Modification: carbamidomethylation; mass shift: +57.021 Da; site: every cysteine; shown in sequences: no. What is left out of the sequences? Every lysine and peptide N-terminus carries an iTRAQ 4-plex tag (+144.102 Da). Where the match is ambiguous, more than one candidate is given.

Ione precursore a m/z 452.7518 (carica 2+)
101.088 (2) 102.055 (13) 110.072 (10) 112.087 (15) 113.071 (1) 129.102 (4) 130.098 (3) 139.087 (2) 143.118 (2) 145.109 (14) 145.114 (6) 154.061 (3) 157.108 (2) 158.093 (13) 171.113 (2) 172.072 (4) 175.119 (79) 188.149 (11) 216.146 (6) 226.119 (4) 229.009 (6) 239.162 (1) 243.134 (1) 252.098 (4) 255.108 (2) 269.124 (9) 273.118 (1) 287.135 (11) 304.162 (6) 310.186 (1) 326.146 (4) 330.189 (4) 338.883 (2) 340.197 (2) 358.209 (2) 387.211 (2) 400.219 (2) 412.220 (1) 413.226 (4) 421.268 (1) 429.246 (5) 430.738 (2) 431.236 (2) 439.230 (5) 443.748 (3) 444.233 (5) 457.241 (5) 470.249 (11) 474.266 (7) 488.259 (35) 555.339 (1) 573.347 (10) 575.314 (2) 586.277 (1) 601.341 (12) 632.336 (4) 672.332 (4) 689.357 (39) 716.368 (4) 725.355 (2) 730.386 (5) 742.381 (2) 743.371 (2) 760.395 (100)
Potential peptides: {"AGGTGLER": "confident"}
Formula: C34[13C]3H65N12[15N]O13
Calculated monoisotopic mass: 903.4896 Da
Mass error: -0.6 ppm
Explained intensity: 62%
Bond coverage: 7 of 7
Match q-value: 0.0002
Species: Mus musculus
Measured neutral mass: 903.489 Da
What each peak is: y1 at 175.119, y7 at 689.357, b5 at 488.259, immonium R-NH3 at 112.087, intact tag at 145.109, y1-NH3 at 158.093, immonium E at 102.055, b6 at 601.341, b5-H2O at 470.249, y2-NH3 at 287.135, a1 at 188.149, a6 at 573.347, y4 at 474.266, b1 at 216.146, y2 at 304.162, y4-NH3 at 457.241, b7 at 730.386, b4-H2O at 413.226, y6 at 632.336, b3 at 330.189, y7-NH3 at 672.332, precursor-H2O 2+ at 443.748, b4 at 431.236, y1-H2O at 157.108, internal-GL-CO at 143.118, internal-GL at 171.113, y3-NH3 at 400.219, y5 at 575.314, internal-LE at 243.134, internal-GGTG at 273.118

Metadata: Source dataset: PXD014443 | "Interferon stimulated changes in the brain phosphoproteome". Taxon: Mus musculus. The sample: material: primary astrocytes; extract: singly phosphorylated peptides; fraction: 2. The sample was digested using trypsin. Source instrument: Q Exactive.